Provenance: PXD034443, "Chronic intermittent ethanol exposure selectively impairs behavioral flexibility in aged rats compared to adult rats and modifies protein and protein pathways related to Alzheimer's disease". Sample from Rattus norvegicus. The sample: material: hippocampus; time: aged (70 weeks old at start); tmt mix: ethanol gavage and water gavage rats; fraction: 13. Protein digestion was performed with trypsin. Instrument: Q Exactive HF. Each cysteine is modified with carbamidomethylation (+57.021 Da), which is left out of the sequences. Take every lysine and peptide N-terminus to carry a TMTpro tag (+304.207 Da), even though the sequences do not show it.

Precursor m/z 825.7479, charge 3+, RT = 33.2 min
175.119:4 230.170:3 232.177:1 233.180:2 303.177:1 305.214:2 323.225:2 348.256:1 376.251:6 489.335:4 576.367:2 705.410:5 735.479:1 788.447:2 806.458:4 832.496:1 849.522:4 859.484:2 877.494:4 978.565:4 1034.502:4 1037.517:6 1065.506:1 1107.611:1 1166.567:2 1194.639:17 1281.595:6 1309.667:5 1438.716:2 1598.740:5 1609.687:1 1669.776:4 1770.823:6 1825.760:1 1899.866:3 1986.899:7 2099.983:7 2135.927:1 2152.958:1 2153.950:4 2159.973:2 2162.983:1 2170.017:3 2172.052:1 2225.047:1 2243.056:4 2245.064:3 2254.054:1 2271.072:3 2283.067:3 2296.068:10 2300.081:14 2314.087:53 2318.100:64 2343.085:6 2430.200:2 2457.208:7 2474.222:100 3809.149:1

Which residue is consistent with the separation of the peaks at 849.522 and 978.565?
gap=129.043; residue=glutamate (E); residue mass=129.043

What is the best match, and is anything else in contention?
ALSETACEDSEENKQR (0.99)

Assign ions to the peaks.
175.119 y1
303.177 y2
305.214 cleaved tag
348.256 a1
376.251 b1
489.335 b2
576.367 b3
705.410 b4
735.479 y3
788.447 b5-H2O
806.458 b5
832.496 y4-NH3
849.522 y4
859.484 b6-H2O
877.494 b6
978.565 y5
1037.517 b7
1107.611 y6
1166.567 b8
1194.639 y7
1281.595 b9
1309.667 y8
1438.716 y9
1598.740 y10
1669.776 y11
1770.823 y12
1899.866 y13
1986.899 y14
2099.983 y15

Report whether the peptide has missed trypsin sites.
Cleavage was missed after K14, for a total of 1.

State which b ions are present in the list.
b1, b2, b3, b4, b5, b6, b7, b8 and b9.

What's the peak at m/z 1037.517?
m/z 1037.517, ion b7, the first 7 residues (ALSETAC), charge 1+.

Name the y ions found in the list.
y1, y2, y3, y4, y5, y6, y7, y8, y9, y10, y11, y12, y13, y14 and y15.